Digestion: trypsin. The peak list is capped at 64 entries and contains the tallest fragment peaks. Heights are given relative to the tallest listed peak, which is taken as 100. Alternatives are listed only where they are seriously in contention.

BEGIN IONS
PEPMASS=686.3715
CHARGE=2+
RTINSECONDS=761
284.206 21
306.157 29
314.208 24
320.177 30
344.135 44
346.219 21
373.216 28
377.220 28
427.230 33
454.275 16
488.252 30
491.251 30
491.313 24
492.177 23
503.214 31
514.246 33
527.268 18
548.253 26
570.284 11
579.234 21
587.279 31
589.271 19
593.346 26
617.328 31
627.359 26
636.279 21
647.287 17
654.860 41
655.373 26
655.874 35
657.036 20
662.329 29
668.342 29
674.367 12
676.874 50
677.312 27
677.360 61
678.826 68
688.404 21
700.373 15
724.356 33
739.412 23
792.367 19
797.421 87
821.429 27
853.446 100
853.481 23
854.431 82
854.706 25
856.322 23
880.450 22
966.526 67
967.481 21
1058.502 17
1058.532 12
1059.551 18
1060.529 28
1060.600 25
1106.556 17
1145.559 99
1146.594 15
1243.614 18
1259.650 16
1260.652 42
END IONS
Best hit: IISGFGPIYNYK
Probability correct: 0.99
Could also be: nothing close
Mods: none | Calculated monoisotopic mass: 1370.7234 Da | Mass error: +3.6 ppm | Explained intensity: 22% | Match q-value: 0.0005 | Measured neutral mass: 1370.728 Da | Residues the ladder does not order: G4-F5, Y9-K12
Assignments:
b3+ 314.208
PIYN internal 488.252
y4+ 587.279
parent-H2O++ 677.360
y5+ 700.373
y6+ 797.421
y7+ 854.431
y9+ 1058.532
y10+ 1145.559